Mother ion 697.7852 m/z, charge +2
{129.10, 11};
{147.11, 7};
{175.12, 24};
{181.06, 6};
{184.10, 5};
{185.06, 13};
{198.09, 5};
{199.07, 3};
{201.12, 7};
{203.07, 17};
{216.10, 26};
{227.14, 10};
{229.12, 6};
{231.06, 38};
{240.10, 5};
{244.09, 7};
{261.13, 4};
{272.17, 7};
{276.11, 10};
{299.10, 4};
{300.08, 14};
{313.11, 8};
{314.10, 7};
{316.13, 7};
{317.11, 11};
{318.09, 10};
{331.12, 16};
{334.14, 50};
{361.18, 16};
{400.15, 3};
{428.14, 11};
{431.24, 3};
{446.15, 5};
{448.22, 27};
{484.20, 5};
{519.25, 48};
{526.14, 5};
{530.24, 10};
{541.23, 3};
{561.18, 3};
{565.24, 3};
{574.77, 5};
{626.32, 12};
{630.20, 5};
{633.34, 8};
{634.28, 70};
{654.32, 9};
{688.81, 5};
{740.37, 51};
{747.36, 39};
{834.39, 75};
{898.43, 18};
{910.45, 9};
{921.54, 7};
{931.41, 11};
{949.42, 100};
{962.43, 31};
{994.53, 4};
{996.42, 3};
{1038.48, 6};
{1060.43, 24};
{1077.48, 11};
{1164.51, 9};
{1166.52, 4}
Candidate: DDSQDSLDASGER
Est. probability: 0.99
Theoretical neutral mass: 1393.5593 Da
Mass error: -2.5 ppm
Explained intensity: 62%
Backbone bonds with an ion: 10 of 12
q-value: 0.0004
Species: Stylophora pistillata
Observed mass: 1393.556 Da
Order taken from the database: G11-E12
Interpreted peaks: 175.12 y1, 198.09 SQ-H2O internal, 201.12 SL internal, 203.07 a2, 216.10 SQ internal, 229.12 LD internal, 231.06 b2, 244.09 QD internal, 300.08 b3-H2O, 313.11 DSQ-H2O internal, 318.09 b3, 331.12 DSQ internal, 361.18 y3, 428.14 b4-H2O, 446.15 b4, 448.22 y4, 519.25 y5, 530.24 y10-H2O++, 561.18 b5, 630.20 b6-H2O, 634.28 y6, 747.36 y7, 834.39 y8, 931.41 y9-H2O, 949.42 y9, 1077.48 y10, 1164.51 y11

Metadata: Digestion enzyme: trypsin. The experiment used HCD for fragmentation.